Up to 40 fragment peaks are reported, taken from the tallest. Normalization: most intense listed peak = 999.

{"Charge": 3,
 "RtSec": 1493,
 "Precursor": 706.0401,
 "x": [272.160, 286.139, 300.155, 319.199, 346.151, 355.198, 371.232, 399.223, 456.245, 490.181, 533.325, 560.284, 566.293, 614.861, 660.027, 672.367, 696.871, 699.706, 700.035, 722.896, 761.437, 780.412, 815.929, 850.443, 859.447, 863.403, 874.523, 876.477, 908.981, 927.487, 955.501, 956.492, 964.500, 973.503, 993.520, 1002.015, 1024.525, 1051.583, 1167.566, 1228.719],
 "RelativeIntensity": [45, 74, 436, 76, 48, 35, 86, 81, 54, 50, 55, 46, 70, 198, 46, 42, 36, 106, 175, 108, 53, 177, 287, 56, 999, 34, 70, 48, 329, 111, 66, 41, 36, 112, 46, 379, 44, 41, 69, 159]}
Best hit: LGEVSADTDPEKLEVTLTAK [firm, 99%]
Formula: C91H154N22O35 | Matched intensity: 79% | Backbone bonds with an ion: 13 of 19 | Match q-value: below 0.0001 | Taxon: Myxococcus xanthus | Precursor neutral mass: 2115.098 Da | Residues whose order the peaks leave open: P10-K12, E14-V15, T16-L17, T18-K20
Marked peaks: a3 at 272.160, int(GEV) at 286.139, b3 at 300.155, y3 at 319.199, int(PEK) at 355.198, b4 at 399.223, y5 at 533.325, y11 2+ at 614.861, y12 2+ at 672.367, precursor-H2O 3+ at 700.035, y13 2+ at 722.896, y7 at 761.437, y14 2+ at 780.412, y15 2+ at 815.929, y16-H2O 2+ at 850.443, y16 2+ at 859.447, y8 at 874.523, y17 2+ at 908.981, y18-H2O 2+ at 964.500, y18 2+ at 973.503, y19 2+ at 1002.015, y11 at 1228.719

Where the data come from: The sample was taken from Myxococcus xanthus. Sample details: material: cells; treatment: biotin 100 µM and cephalexin 35 µg/ml; time: 4 h; medium: 1% CTT liquid medium; extract: streptavidin enrichment of biotinylated proteins, on-bead tryptic digest. Protein digestion was performed with trypsin. Instrument = Orbitrap Exploris 480; fragmentation = HCD.